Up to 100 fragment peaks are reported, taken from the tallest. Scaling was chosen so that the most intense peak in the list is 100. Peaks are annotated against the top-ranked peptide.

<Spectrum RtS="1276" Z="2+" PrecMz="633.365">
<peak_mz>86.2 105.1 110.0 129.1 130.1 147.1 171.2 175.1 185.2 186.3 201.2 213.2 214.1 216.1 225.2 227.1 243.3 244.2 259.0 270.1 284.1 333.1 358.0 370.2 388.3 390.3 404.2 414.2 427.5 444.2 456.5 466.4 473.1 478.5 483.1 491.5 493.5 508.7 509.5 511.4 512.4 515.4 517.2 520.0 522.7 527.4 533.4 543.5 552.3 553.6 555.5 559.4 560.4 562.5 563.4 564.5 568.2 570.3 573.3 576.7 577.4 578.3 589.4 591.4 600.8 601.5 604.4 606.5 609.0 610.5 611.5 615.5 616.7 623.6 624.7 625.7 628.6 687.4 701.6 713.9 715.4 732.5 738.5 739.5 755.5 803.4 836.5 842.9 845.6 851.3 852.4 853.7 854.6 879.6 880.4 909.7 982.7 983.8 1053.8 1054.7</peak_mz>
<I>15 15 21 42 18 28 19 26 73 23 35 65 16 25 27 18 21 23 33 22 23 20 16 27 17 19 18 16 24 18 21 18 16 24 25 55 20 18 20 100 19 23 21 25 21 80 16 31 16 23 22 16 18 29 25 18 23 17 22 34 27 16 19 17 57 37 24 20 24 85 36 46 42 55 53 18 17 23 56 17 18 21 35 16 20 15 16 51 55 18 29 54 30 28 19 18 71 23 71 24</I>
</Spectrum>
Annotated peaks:
mz,ion
175.1,y1
414.2,y4
511.4,y5
610.5,y6
738.5,y7
853.7,y8
982.7,y9
1053.8,y10
527.4,y10²⁺
213.2,b2
755.5,b7
493.5,y5-H2O
185.2,a2
512.4,y5 isotope
611.5,y6 isotope
739.5,y7 isotope
854.6,y8 isotope
983.8,y9 isotope
1054.7,y10 isotope
Best hit: IVAEN[Deamidated]KVPAPAR
Conf.: 98%
Modifications: deamidation on N5
Calculated monoisotopic mass: 1264.7139 Da
From protein: 60S acidic ribosomal protein P0 (RPP0, A0A125YFP1)
Position in protein: 102-113
Species: Toxoplasma gondii
Order taken from the database: I1-V2, A9-A11

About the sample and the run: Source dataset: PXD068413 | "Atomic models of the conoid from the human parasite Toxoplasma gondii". Taxon: Toxoplasma gondii. The sample was digested using trypsin. MS used: Orbitrap Eclipse. The fragment scans are low resolution (about ±0.5 m/z).